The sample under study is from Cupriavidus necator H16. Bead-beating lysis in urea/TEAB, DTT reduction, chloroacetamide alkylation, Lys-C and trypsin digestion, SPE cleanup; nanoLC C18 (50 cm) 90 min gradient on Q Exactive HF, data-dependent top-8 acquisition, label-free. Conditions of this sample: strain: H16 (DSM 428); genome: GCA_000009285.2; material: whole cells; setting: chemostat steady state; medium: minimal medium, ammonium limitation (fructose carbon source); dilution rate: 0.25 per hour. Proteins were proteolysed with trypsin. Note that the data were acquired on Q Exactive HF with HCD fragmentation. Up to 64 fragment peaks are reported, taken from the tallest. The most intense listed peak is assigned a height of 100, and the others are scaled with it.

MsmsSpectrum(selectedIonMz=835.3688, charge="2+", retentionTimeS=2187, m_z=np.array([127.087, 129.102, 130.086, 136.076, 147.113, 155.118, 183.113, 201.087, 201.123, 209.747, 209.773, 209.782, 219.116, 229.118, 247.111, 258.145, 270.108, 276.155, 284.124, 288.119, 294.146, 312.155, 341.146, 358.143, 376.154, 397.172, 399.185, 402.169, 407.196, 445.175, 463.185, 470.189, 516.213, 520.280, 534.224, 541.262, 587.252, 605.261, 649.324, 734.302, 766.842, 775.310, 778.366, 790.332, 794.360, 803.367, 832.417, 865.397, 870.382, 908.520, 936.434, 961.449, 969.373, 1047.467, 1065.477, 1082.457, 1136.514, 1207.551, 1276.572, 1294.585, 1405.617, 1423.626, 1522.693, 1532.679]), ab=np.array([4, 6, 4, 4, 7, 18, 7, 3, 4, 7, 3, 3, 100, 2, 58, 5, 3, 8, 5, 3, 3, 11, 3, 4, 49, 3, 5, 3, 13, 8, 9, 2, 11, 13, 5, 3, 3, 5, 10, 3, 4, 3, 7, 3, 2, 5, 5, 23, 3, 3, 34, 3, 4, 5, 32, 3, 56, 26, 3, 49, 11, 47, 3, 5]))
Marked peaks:
  147.113 y1
  276.155 y2
  407.196 y3
  520.280 y4
  649.324 y5
  778.366 y6
  865.397 y7
  936.434 y8
  1065.477 y9
  1136.514 y10
  1207.551 y11
  1294.585 y12
  1423.626 y13
  1522.693 y14
  247.111 b2
  376.154 b3
  463.185 b4
  534.224 b5
  605.261 b6
  734.302 b7
  129.102 y1-H2O
  130.086 y1-NH3
  258.145 y2-H2O
  1047.467 y9-H2O
  1276.572 y12-H2O
  1405.617 y13-H2O
  183.113 b2-CH4SO
  312.155 b3-CH4SO
  358.143 b3-H2O
  399.185 b4-CH4SO
  445.175 b4-H2O
  516.213 b5-H2O
  541.262 b6-CH4SO
  587.252 b6-H2O
  219.116 a2
  803.367 precursor-CH4SO²⁺
  201.087 int. AE
  201.123 int. VE-CO
  229.118 int. VE
  270.108 int. ESA-H2O
  288.119 int. ESA
Top hit: M[+15.9949]VESAAEASEELMEK
Match confidence: very strong
Could also be: none in contention
Chemical formula: C67H112N16O29S2 | Backbone bonds with an ion: 14 of 14 | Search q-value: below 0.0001 | Species: Cupriavidus necator